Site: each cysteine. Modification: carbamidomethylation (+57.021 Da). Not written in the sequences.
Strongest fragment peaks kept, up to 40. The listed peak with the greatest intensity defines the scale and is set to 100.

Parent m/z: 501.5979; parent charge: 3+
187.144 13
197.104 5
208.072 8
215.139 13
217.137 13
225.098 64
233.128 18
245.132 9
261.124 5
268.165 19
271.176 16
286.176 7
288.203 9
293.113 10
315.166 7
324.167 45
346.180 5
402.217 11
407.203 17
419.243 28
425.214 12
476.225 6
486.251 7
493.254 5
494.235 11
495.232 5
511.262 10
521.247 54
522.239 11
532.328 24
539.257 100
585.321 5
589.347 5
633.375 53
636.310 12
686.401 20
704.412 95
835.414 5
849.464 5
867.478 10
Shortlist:
  SHVTNPYATLMLR (99%)
Mods: none | Chemical formula: C66H107N19O19S | Monoisotopic mass: 1501.7711 Da | Explained intensity: 88% | Source protein: Uncharacterized protein (LMXM_04_0050, E9AJY9) | Location: 480-492 | Measured neutral mass: 1501.772 Da | Order taken from the database: S1-H2, L12-R13
Annotation: 187.144 (int. TL-CO); 197.104 (a2); 215.139 (int. TL); 217.137 (int. LM-CO); 225.098 (b2); 245.132 (int. LM); 261.124 (b5-H2O 2+); 268.165 (int. ATL-H2O); 271.176 (y2-NH3); 286.176 (int. ATL); 288.203 (y2); 315.166 (int. VTN); 324.167 (b3); 346.180 (int. TLM); 402.217 (y3-NH3); 407.203 (b4-H2O); 419.243 (y3); 425.214 (b4); 511.262 (a5); 521.247 (b5-H2O); 532.328 (y4); 539.257 (b5); 633.375 (y5); 636.310 (b6); 686.401 (y6-H2O); 704.412 (y6); 849.464 (y7-H2O); 867.478 (y7)

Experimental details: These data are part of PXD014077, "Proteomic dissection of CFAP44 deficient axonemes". Source species: Leishmania mexicana MHOM/GT/2001/U1103. Experimental condition: strain: MHOM/GT/2001/U1103 Cas9 T7; material: flagellar skeletons (axonemes) of promastigotes; genotype: parental (Cas9 T7); extract: detergent- and salt-insoluble flagellar skeleton fraction. The digesting enzyme was trypsin. Mass spectrometer: Q Exactive. Fragmentation method: HCD.